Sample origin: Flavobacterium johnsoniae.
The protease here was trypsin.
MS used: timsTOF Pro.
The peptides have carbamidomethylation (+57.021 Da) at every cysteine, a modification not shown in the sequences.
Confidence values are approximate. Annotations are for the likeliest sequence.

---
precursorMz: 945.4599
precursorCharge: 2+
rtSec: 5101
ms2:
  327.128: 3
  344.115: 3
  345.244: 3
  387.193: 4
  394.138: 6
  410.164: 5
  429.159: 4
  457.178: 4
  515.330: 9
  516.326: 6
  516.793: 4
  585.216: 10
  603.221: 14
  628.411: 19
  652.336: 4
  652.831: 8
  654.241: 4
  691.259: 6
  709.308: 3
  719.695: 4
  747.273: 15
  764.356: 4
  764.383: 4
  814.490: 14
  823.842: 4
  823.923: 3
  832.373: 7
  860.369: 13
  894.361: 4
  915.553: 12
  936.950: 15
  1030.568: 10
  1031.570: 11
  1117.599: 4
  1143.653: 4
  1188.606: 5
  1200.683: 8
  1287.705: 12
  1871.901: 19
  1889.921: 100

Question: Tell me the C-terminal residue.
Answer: It is arginine (R).

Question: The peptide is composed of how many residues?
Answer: It contains 17 residues.

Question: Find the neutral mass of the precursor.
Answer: 1888.905 Da = 2 × (m/z − 1.00728).

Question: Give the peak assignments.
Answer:
- 327.128: b4-H2O
- 515.330: y4
- 585.216: b6-H2O
- 603.221: b6
- 628.411: y5
- 747.273: b8
- 764.383: y13-H2O 2+
- 814.490: y6
- 823.923: y14 2+
- 832.373: a9
- 860.369: b9
- 915.553: y7
- 936.950: precursor-NH3 2+
- 1030.568: y8
- 1031.570: y8 isotope
- 1143.653: y9
- 1200.683: y10
- 1287.705: y11
- 1889.921: precursor

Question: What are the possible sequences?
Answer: N(deam)GATEESGLDTWLNLLR, probability 98%